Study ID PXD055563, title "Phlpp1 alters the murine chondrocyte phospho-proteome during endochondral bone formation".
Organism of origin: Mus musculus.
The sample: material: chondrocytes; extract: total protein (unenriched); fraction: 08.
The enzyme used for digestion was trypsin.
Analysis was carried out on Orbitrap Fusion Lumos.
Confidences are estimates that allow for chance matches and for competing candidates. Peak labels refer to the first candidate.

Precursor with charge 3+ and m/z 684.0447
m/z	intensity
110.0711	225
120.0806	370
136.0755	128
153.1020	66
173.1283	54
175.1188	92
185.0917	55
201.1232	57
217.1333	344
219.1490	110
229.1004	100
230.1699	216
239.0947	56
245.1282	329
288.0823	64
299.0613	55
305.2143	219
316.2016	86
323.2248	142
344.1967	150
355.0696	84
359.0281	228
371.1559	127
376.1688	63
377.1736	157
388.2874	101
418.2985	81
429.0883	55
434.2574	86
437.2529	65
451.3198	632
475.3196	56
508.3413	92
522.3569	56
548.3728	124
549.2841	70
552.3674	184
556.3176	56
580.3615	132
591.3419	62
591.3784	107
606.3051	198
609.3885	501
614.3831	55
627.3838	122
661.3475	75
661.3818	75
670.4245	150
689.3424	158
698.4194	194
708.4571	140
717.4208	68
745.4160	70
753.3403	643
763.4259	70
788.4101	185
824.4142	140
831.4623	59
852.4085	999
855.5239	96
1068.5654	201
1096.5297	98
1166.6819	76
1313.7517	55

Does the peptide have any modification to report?
Yes, this peptide carries a TMTpro tag on the N-terminus, oxidation on M4 and a TMTpro tag on K13.

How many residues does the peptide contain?
The peptide is 13 residues long.

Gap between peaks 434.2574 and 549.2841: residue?
Here the gap is 115.0267, a match for aspartate (D) with its residue mass of 115.0269.

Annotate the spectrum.
y1 = 451.3198, y2 = 552.3674, y3 = 609.3885, y4 = 708.4571, y5 = 855.5239, b1 = 434.2574, b2 = 549.2841, b3 = 606.3051, b4 = 753.3403, b5 = 852.4085, b7 = 1096.5297, y3-18 = 591.3784, y8-17^2 = 591.3419, b4-64 = 689.3424, b5-64 = 788.4101, a5 = 824.4142, internal-PF-28 = 217.1333, internal-PF = 245.1282, internal-VPF = 344.1967, imm. F = 120.0806, whole tag = 305.2143

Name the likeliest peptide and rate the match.
1) [TMTpro]-EDGM[Oxidation]VPFVFVGTK[TMTpro] 99%

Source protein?
RNA-binding protein FXR1 (Fxr1, Q61584), residues 329 to 341.

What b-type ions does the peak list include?
b1, b2, b3, b4, b5 and b7.